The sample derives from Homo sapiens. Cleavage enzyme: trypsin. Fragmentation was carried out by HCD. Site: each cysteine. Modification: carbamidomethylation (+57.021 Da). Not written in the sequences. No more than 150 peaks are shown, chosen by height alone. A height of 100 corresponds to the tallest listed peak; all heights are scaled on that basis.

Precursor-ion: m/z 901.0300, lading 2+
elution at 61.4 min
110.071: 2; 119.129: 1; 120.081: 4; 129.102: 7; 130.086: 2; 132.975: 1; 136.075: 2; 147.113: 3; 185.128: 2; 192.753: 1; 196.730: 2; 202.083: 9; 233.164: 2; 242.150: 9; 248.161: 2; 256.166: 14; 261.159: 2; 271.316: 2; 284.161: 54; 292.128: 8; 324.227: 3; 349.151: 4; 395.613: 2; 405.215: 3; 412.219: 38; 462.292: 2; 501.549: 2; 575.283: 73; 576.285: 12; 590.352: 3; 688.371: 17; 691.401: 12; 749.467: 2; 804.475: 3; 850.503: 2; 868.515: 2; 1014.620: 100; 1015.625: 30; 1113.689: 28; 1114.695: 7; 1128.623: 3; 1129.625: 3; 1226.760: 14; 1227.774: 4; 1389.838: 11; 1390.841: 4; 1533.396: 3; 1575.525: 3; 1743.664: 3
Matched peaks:
129.102: y1-H2O
130.086: y1-NH3
136.075: imm. Y
147.113: y1
185.128: internal AL
242.150: internal LQ
248.161: y2
256.166: a3
284.161: b3
292.128: internal QY
324.227: internal PIL
405.215: internal LQY
412.219: b4
462.292: y4
575.283: b5
576.285: b5 iso1
590.352: y5
688.371: b6
691.401: y6
1014.620: y9
1015.625: y9 iso1
1113.689: y10
1114.695: y10 iso1
1389.838: y12
1390.841: y12 iso1
Possible sequences:
1. [Acetyl]-GALQYLVPILTQTLTK (99%)
Modified residues: acetylation on the N-terminus
Molecular formula: C84H141N19O24
Taxon: Homo sapiens
Observed mass: 1800.045 Da